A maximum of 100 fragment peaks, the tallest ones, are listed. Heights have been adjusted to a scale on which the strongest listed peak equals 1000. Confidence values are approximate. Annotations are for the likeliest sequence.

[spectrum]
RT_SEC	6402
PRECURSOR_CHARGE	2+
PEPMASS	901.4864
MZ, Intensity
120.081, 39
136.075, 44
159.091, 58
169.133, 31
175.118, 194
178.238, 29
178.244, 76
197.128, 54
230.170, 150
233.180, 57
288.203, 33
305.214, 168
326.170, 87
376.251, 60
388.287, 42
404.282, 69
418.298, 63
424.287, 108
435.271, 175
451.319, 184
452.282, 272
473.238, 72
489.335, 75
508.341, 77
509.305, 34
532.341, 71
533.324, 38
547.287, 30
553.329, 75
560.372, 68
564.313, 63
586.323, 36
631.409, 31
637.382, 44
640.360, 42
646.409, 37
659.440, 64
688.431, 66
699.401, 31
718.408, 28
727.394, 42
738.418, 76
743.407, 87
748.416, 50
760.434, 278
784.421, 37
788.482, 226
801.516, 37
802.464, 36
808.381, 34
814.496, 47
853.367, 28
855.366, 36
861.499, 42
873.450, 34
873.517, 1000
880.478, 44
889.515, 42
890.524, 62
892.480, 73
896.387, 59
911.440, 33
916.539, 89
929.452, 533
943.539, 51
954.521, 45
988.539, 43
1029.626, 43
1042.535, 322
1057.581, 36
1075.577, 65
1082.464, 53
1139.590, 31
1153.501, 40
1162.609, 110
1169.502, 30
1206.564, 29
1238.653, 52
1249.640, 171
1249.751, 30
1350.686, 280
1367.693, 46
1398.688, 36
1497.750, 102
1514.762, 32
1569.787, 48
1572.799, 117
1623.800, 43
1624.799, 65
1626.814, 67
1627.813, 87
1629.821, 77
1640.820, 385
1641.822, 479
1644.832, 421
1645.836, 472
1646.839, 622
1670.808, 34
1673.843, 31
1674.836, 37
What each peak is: 175.118 = y1 +R, 288.203 = y2 +I, 435.271 = y3 +F, 564.313 = y4 +E, 760.434 = y6 +PV, 873.517 = y7 +I, 988.539 = y8 +D, 1075.577 = y9 +S, 1162.609 = y10 +S, 1249.640 = y11 +S, 1350.686 = y12 +T, 452.282 = b1 +[+304.2071]-F, 553.329 = b2 +T, 640.360 = b3 +S, 727.394 = b4 +S, 929.452 = b6 +SD, 1042.535 = b7 +I, 1139.590 = b8 +P, 1238.653 = b9 +V, 1367.693 = b10 +E, 1514.762 = b11 +F, 547.287 = y4-NH3, 743.407 = y6-NH3, 911.440 = b6-H2O, 424.287 = a1, 699.401 = a4, 892.480 = prec-H2O++, 169.133 = PV-CO internal, 197.128 = PV internal, 326.170 = DIP internal, 473.238 = PVEF internal, 586.323 = PVEFI internal, 120.081 = F immonium, 305.214 = tag ion
Call: [+304.2071]-FTSSSDIPVEFIR
Certainty: high
Runners-up: n/a
PTMs: a TMTpro tag on the N-terminus; Calculated mass: 1800.9583 Da; Matched intensity: 44%; Bond coverage: 12 of 12; Order not fixed by the main ion series: none

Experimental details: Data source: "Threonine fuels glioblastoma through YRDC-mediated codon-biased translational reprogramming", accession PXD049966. The sample was obtained from Homo sapiens. Cell pellets lysed in NP-40 buffer with protease and phosphatase inhibitors; 50 µg protein trypsin-digested, TMTpro labelled, fractionated, and analysed on an Orbitrap Fusion Lumos with MS2 acquisition. Sample details: strain: GSC456; material: glioblastoma stem cells; health: glioblastoma; fraction: 04. The proteins were cleaved with trypsin. Instrument: Orbitrap Fusion Lumos (fragmentation by HCD).